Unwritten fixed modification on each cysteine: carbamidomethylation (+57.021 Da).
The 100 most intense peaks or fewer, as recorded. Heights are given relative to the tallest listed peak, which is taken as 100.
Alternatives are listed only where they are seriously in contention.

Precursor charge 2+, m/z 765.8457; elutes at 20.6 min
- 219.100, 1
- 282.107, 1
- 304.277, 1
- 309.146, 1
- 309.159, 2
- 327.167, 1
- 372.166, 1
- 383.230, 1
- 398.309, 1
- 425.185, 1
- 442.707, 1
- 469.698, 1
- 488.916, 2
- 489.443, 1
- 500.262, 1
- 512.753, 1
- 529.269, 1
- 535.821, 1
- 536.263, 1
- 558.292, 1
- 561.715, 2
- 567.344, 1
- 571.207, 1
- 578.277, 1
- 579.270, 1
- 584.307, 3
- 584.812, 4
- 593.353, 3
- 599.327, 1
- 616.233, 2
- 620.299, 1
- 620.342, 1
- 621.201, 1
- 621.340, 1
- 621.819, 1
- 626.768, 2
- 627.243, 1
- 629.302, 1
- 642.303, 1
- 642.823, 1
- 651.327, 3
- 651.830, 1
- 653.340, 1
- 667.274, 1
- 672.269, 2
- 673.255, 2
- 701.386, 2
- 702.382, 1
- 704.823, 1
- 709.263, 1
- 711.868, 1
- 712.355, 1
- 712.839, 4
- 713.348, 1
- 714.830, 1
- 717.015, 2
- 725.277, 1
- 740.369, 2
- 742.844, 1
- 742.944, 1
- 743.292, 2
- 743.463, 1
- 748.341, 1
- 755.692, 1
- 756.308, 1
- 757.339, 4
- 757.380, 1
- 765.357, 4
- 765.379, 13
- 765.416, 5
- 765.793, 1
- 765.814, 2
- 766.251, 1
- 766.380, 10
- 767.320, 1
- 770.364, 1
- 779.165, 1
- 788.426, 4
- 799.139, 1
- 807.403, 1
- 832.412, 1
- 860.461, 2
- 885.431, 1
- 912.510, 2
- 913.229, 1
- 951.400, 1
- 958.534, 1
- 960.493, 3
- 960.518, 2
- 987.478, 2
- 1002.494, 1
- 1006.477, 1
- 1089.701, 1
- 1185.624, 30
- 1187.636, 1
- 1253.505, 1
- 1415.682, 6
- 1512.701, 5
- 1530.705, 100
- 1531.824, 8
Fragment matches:
y5	701.386
y6 +S	788.426
y8 +TA	960.493
y10 +PQ	1185.624
y12 +DD	1415.682
b5	571.207
b6 +T	672.269
b7 +A	743.292
y9-NH3++	536.263
y10-H2O++	584.307
y11-NH3++	642.303
b7-H2O	725.277
b11-NH3++	626.768
precursor-NH3++	757.339
precursor	1530.705
y10-H2O++ isotope	584.812
Candidate peptides:
1. N(deam)DDPQTASRPWDK (confidence 50%)
2. none of these (confidence 50%)

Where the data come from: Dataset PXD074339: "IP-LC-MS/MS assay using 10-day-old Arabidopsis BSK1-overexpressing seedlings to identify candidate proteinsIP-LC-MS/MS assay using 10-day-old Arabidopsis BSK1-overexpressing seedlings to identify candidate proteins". organism=Arabidopsis thaliana. The sample: material: seedlings; time: 10 days; extract: anti-GFP immunoprecipitation. The peptides result from digestion with trypsin. The peptide ions were fragmented by CID; the mass spectrometer was timsTOF Pro.